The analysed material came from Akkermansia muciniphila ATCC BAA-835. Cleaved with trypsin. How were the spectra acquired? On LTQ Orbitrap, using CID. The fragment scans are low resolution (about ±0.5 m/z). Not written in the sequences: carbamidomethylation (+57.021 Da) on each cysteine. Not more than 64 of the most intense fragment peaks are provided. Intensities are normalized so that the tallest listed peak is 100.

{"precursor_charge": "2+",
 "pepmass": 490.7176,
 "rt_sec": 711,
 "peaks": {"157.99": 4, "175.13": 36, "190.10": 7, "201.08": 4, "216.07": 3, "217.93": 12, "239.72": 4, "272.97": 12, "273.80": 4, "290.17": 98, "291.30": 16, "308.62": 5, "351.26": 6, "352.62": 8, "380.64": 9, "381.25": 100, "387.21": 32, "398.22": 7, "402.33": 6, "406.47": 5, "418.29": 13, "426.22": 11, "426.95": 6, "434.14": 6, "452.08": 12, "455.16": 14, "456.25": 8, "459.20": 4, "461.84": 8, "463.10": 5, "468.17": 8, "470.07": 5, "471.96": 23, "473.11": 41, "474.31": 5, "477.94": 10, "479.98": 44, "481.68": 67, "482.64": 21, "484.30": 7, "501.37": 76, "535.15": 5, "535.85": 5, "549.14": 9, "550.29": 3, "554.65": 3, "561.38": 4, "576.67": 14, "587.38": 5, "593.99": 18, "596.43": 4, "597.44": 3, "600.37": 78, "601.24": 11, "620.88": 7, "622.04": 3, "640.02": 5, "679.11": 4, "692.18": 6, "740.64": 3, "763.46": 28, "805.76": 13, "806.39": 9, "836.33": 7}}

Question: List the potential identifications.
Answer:
1) CGYVNPDR (99%)

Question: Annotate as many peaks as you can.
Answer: y1 = 175.13, a2 = 190.10, b2 = 217.93, y2 = 290.17, b3 = 381.25, y3 = 387.21, b4 = 479.98, prec-H2O++ = 481.68, y4-NH3 = 484.30, y4 = 501.37, y5 = 600.37, y5 isotope = 601.24, y6 = 763.46, b7 = 806.39

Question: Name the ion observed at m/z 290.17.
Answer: The peak at m/z 290.17 is the ion y2, which here means the last 2 residues (DR), charge 1+.

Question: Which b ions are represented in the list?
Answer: b2, b3, b4 and b7.